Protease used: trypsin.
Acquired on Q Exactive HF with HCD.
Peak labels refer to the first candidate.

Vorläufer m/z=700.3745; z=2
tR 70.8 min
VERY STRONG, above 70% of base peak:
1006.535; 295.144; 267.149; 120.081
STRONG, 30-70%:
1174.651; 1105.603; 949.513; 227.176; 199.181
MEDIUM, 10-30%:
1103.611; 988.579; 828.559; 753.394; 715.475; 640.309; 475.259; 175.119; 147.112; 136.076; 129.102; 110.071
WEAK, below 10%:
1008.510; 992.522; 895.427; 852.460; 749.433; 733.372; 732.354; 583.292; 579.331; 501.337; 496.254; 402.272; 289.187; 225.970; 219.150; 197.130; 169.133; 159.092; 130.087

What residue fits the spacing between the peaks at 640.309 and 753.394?
With a residue mass of 113.084, leucine or isoleucine (L/I) matches the gap of 113.085.

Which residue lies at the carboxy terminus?
Lysine, symbol K.

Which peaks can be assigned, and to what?
  147.112 y(1)
  496.254 y(3)
  583.292 y(4)
  640.309 y(5)
  753.394 y(6)
  852.460 y(7)
  949.513 y(8)
  475.259 y(8)++
  1006.535 y(9)
  1105.603 y(10)
  295.144 b(2)
  129.102 y(1)-H2O
  130.087 y(1)-NH3
  267.149 a(2)
  169.133 PV-CO internal
  197.130 PV internal
  120.081 F immonium
  136.076 Y immonium
  159.092 W immonium

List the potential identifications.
{"FFVGPVIGSWYK": "high, 99%"}

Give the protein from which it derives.
Mitochondrial inner membrane protein Mpv17 (F2P81_024512, A0A6A4RXP3), residues 141 to 152; it is shared, with other genes numbering 1.

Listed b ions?
b2.

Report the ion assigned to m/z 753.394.
The ion y(6) accounts for m/z 753.394: the last 6 residues (IGSWYK), charge 1+.

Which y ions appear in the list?
y1, y3, y4, y5, y6, y7, y8, y9 and y10.